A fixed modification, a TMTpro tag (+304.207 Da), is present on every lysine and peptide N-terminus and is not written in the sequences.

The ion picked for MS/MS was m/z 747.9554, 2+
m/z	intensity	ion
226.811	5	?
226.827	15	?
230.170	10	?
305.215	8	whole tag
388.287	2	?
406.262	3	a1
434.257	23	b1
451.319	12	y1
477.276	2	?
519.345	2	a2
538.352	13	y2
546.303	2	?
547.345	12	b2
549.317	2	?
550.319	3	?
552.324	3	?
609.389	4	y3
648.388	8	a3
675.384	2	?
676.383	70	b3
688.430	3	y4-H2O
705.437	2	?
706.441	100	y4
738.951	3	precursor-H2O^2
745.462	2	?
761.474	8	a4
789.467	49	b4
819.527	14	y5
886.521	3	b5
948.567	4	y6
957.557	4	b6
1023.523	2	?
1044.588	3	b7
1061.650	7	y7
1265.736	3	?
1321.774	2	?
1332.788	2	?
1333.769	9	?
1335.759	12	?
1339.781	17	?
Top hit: ELEIPASK
Posterior probability: 99%
Monoisotopic mass: 1493.8950 Da; Precursor error: +0.8 ppm; Backbone bonds with an ion: 7 of 7; Species: Bdellovibrio bacteriovorus; Residues the ladder does not order: none

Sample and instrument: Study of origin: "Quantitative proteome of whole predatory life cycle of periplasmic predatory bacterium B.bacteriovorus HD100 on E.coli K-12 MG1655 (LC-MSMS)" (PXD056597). The specimen is from Bdellovibrio bacteriovorus HD100. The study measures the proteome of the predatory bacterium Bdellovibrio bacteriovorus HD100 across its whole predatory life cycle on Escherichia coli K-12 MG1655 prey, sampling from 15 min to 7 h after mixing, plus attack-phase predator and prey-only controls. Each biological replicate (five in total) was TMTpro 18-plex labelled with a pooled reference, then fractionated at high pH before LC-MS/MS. Recorded for this sample: strain: HD100 and K-12 MG1655; material: cell pellet; genotype: wild type; medium: Ca/HEPES buffer. Digestion was done with trypsin. Acquired on Orbitrap Fusion Lumos.